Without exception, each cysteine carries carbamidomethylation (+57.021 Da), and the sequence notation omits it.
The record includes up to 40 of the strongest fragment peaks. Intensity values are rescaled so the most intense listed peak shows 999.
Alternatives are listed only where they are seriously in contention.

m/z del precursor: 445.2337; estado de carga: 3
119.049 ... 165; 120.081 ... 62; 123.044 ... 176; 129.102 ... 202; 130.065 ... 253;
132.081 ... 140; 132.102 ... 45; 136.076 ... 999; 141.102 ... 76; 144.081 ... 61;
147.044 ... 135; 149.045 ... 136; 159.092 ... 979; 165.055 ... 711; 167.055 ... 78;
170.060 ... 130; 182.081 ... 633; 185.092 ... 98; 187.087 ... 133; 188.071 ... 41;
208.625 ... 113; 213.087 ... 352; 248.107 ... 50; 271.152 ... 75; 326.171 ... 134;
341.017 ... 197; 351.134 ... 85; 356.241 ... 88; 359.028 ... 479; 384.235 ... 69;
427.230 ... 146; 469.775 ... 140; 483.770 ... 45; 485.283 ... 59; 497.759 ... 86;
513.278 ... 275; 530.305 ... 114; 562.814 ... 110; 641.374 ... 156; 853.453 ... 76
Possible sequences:
* RNIEKPDLWY (confidence 0.99)
Modified residues: none; Chemical formula: C62H92N16O17; Calculated mass: 1332.6826 Da; Precursor mass error: -2.5 ppm; Explained intensity: 52%; Bonds covered: 7 of 9; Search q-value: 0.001; Measured neutral mass: 1332.679 Da; Residues the ladder does not order: R1-N2, P6-D7
Assigned peaks:
- y1, 182.081
- b2, 271.152
- b3, 384.235
- b4, 513.278
- b5, 641.374
- b7, 853.453
- b7^2, 427.230
- b8^2, 483.770
- a3, 356.241
- a4, 485.283
- int(PD-CO), 185.092
- int(PD), 213.087
- int(PDL), 326.171
- imm. Y, 136.076
- imm. W, 159.092

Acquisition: Material from Macrostomum lignano was analysed. Recorded for this sample: strain: DV1; material: adhesive footprints. Peptides were generated by digestion with chymotrypsin. Spectra were recorded on Q Exactive using HCD fragmentation.